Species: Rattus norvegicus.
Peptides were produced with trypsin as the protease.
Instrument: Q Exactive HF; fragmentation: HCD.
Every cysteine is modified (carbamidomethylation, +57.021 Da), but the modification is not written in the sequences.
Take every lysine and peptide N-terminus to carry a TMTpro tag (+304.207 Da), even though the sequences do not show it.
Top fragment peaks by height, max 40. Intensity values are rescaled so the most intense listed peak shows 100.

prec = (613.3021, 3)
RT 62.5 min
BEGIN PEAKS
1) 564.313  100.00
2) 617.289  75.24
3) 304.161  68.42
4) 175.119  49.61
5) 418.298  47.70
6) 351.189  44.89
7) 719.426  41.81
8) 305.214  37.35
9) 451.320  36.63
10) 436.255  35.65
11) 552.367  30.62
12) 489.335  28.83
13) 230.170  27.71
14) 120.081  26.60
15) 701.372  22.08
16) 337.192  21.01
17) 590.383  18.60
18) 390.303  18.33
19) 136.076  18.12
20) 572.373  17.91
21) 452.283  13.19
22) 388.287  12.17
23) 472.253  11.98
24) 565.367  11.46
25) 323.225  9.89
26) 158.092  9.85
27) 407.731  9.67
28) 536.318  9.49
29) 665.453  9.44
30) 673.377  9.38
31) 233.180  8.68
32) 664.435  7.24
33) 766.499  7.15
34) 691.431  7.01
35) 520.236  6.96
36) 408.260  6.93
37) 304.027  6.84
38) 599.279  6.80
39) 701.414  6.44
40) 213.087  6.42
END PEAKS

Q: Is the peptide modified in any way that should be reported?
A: No.

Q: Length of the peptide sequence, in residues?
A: 13 residues.

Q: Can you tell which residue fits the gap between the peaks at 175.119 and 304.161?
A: A residue mass of 129.043, that of glutamate (E), matches the observed gap of 129.042.

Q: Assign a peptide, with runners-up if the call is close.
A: IATELNCDPTDER, probability 99%

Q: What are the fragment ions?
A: 175.12: y1 | 304.16: y2 | 520.24: y4 | 617.29: y5 | 418.30: b1 | 489.34: b2 | 590.38: b3 | 719.43: b4 | 158.09: y1-NH3 | 599.28: y5-H2O | 572.37: b3-H2O | 701.41: b4-H2O | 390.30: a1 | 691.43: a4 | 213.09: internal DP | 305.21: whole tag

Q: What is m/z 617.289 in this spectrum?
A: At m/z 617.289 the ion is y5, which denotes the last 5 residues (PTDER), charge 1+.

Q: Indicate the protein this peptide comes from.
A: Kynureninase (Kynu, P70712), residues 16 to 28.